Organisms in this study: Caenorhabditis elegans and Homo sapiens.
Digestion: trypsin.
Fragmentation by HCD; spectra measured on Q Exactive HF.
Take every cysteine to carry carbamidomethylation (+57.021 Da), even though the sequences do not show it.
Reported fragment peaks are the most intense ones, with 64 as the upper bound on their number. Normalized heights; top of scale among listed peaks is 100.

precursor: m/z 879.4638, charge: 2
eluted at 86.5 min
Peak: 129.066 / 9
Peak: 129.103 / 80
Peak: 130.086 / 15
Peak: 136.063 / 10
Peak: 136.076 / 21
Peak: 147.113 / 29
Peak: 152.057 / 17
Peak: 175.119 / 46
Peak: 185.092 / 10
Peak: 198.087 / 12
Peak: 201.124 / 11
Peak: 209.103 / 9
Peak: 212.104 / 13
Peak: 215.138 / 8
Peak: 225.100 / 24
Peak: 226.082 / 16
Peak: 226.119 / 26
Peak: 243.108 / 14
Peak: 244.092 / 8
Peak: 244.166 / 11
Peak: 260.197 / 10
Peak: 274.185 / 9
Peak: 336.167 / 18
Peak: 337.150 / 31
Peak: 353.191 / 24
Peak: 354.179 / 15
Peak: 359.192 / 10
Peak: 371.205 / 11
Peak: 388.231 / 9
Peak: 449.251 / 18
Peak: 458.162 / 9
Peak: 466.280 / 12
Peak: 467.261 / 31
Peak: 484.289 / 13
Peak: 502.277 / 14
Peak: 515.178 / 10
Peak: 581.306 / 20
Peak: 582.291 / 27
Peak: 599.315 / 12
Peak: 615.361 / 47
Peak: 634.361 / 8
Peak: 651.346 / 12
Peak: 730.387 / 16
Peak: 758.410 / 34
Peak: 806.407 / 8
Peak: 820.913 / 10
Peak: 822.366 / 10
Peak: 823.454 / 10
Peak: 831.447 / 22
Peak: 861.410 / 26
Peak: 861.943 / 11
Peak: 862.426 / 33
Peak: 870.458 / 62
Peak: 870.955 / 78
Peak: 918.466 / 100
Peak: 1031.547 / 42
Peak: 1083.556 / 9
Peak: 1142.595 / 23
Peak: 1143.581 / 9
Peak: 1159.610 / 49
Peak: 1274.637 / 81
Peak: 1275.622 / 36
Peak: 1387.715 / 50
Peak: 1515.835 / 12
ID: QNKLDQISTDLNNVR
Estimated confidence: very high
Mods: none; Calculated monoisotopic mass: 1756.9068 Da; Explained intensity: 63%; Bonds covered: 13 of 14; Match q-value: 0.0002; Species: Caenorhabditis elegans; Observed mass: 1756.913 Da
Peak labels:
918.466 → y8
1274.637 → y11
870.955 → prec-NH3^2
870.458 → prec-H2O^2
1387.715 → y12
1159.610 → y10
615.361 → y5
175.119 → y1
1031.547 → y9
758.410 → y13^2
467.261 → b4-NH3
582.291 → b5-NH3
353.191 → b3-H2O
225.100 → b2-H2O
1142.595 → y10-NH3
831.447 → y7
581.306 → b5-H2O
226.082 → b2-NH3
730.387 → y6
354.179 → b3-NH3
243.108 → b2
502.277 → y4
484.289 → b4
599.315 → b5
1515.835 → y13
466.280 → b4-H2O
371.205 → b3
201.124 → internal IS
388.231 → y3
1143.581 → b10
274.185 → y2
244.092 → internal DQ